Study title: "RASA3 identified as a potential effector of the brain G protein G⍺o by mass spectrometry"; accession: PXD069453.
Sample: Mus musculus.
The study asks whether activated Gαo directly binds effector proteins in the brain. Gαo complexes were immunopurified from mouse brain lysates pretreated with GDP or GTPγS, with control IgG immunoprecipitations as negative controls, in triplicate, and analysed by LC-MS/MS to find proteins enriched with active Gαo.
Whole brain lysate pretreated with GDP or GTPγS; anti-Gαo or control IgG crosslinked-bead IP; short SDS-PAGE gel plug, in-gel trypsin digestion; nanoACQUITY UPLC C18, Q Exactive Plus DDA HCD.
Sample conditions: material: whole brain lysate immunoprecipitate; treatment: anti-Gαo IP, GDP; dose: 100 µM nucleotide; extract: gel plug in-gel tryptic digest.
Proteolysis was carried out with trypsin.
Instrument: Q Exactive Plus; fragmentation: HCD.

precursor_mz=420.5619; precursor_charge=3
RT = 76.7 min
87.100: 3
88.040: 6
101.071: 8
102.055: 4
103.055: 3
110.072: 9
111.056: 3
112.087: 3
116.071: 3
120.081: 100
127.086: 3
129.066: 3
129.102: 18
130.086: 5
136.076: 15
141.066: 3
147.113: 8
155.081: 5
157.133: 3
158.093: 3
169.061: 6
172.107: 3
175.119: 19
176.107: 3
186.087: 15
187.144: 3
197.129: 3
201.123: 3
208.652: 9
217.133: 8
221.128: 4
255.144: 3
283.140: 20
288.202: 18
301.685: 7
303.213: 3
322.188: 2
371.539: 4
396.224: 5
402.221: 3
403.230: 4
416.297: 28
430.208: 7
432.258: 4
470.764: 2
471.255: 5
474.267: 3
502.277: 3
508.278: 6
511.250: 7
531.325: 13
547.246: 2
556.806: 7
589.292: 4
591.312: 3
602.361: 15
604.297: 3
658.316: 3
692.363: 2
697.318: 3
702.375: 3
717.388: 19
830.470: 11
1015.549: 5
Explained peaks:
y1 +R: 175.12
y2 +L: 288.20
y5 +RSA: 602.36
y5++: 301.69
y6 +D: 717.39
y7 +L: 830.47
y1-NH3: 158.09
a2: 201.12
Interpretation: VEGGSLDRSALR 0.90
Modifications: none | Elemental formula: C51H90N18O19 | Calculated monoisotopic mass: 1258.6630 Da | Precursor error: +0.7 ppm | Bonds covered: 5 of 11 | Organism: Mus musculus | Observed mass: 1258.664 Da | Order not fixed by the main ion series: V1-S5, R8-A10